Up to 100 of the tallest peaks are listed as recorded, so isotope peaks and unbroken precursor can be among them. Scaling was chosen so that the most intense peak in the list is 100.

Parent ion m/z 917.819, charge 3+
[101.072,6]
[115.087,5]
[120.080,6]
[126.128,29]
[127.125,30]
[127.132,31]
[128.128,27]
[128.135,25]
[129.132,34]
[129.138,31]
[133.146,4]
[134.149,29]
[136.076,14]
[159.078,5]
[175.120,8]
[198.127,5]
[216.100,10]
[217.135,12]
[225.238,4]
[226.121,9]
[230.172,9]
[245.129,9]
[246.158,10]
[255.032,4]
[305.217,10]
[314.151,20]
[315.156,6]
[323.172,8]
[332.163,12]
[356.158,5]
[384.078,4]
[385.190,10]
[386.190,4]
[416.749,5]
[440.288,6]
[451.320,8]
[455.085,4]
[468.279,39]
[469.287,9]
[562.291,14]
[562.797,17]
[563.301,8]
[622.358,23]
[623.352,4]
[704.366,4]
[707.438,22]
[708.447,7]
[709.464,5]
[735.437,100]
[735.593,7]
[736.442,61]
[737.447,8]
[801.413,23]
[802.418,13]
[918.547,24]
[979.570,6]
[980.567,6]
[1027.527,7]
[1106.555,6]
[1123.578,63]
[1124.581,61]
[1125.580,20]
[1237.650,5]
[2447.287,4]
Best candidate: (tmtpro)-YPGLPFSASQYIPPQPSIEEAR
Estimated probability: 90%
Monoisotopic mass: 2750.4240 Da; Intensity explained: 85%; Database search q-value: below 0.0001; Neutral mass: 2750.435 Da; Order not shown by the fragments: P2-G3, P5-F6, S7-I12, P13-Q15, S17-E20
Annotation: 101.072 immonium Q | 120.080 immonium F | 126.128 reporter ion | 127.125 reporter ion | 127.132 reporter ion | 128.128 reporter ion | 128.135 reporter ion | 129.132 reporter ion | 129.138 reporter ion | 133.146 reporter ion | 134.149 reporter ion | 136.076 immonium Y | 159.078 int(SA) | 175.120 y1 | 216.100 int(SQ) | 217.135 int(PF-CO) | 226.121 int(PQ) | 245.129 int(PF) | 246.158 y2 | 305.217 cleaved tag | 314.151 int(PFS-H2O) | 315.156 int(PFS-H2O) M+1 | 323.172 int(PPQ) | 332.163 int(PFS) | 440.288 a1 | 468.279 b1 | 469.287 b1 M+1 | 562.291 y10²⁺ | 562.797 y10²⁺ M+1 | 563.301 y10²⁺ M+2 | 622.358 b3 | 704.366 y6 | 735.437 b4 | 736.442 b4 M+1 | 737.447 b4 M+2 | 801.413 y7 | 802.418 y7 M+1 | 979.570 b6 | 980.567 b6 M+1 | 1106.555 y10-NH3 | 1123.578 y10 | 1124.581 y10 M+1 | 1125.580 y10 M+2

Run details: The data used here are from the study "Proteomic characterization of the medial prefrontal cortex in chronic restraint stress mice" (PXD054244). The sample was obtained from Mus musculus. Sample conditions: material: medial prefrontal cortex. Digestion: trypsin. Acquisition was done on Orbitrap Fusion Lumos.